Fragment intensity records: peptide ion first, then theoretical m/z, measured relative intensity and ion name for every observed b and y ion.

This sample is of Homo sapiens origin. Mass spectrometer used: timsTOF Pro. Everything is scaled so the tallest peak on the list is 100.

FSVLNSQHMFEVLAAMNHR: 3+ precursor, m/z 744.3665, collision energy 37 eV
235.108: 28 <b2>
279.134: 25 <y4²⁺>
314.653: 16 <y5²⁺>
334.176: 34 <b3>
350.171: 20 <y6²⁺>
406.713: 29 <y7²⁺>
426.221: 9 <y3>
447.260: 21 <b4>
456.248: 21 <y8²⁺>
520.769: 10 <y9²⁺>
522.750: 23 <b9²⁺>
557.261: 26 <y4>
561.303: 23 <b5>
596.284: 15 <b10²⁺>
628.298: 79 <y5>
660.806: 38 <b11²⁺>
699.336: 100 <y6>
710.340: 17 <b12²⁺>
728.353: 33 <y12²⁺>
776.394: 13 <b7>
792.382: 9 <y13²⁺>
802.401: 15 <b14²⁺>
812.420: 70 <y7>
835.898: 15 <y14²⁺>
892.920: 46 <y15²⁺>
911.488: 22 <y8>
913.453: 6 <b8>
949.462: 62 <y16²⁺>
960.461: 4 <b17²⁺>
998.996: 9 <y17²⁺>
1040.531: 4 <y9>
1042.512: 27 <y18²⁺>
1044.493: 31 <b9>
1187.599: 5 <y10>
1191.562: 16 <b10>
1318.640: 11 <y11>
1419.673: 10 <b12>

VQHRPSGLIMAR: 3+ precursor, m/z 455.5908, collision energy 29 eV
246.156: 16 <y2>
309.677: 29 <b5²⁺>
353.193: 16 <b6²⁺>
365.193: 7 <b3>
374.213: 27 <y7²⁺>
377.197: 17 <y3>
381.704: 22 <b7²⁺>
422.739: 13 <y8²⁺>
438.246: 7 <b8²⁺>
490.281: 19 <y4>
500.790: 69 <y9²⁺>
521.294: 4 <b4>
569.319: 100 <y10²⁺>
603.365: 16 <y5>
618.347: 18 <b5>
633.348: 42 <y11²⁺>
660.386: 28 <y6>
747.418: 24 <y7>
762.401: 7 <b7>
844.471: 51 <y8>
875.485: 10 <b8>
1000.572: 4 <y9>

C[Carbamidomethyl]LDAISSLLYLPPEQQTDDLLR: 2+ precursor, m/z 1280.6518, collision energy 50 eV
401.287: 11 <y3>
460.186: 51 <b4>
573.270: 63 <b5>
660.302: 28 <b6>
747.334: 32 <b7>
860.418: 67 <b8>
860.447: 11 <y7>
973.502: 41 <b9>
1136.566: 90 <b10>
1214.601: 31 <y10>
1249.650: 52 <b11>
1311.654: 100 <y11>
1424.738: 11 <y12>
1587.801: 14 <y13>
1700.885: 24 <y14>

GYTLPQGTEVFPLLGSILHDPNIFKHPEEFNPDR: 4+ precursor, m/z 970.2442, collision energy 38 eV
221.092: 17 <b2>
290.146: 53 <y2>
322.140: 68 <b3>
435.224: 44 <b4>
570.757: 100 <y9²⁺>
660.335: 85 <b6>
717.357: 64 <b7>
821.902: 89 <y13²⁺>
996.472: 17 <y16²⁺>
1003.448: 39 <y8>
1153.072: 62 <y19²⁺>
1193.584: 15 <b11>
1343.193: 32 <y23²⁺>
1403.721: 15 <b13>

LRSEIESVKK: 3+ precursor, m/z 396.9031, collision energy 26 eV
270.192: 11 <b2>
408.217: 71 <b7²⁺>
416.742: 84 <y7²⁺>
457.751: 25 <b8²⁺>
460.258: 43 <y8²⁺>
486.267: 99 <b4>
521.798: 23 <b9²⁺>
590.351: 57 <y5>
599.351: 100 <b5>
703.435: 12 <y6>
815.426: 43 <b7>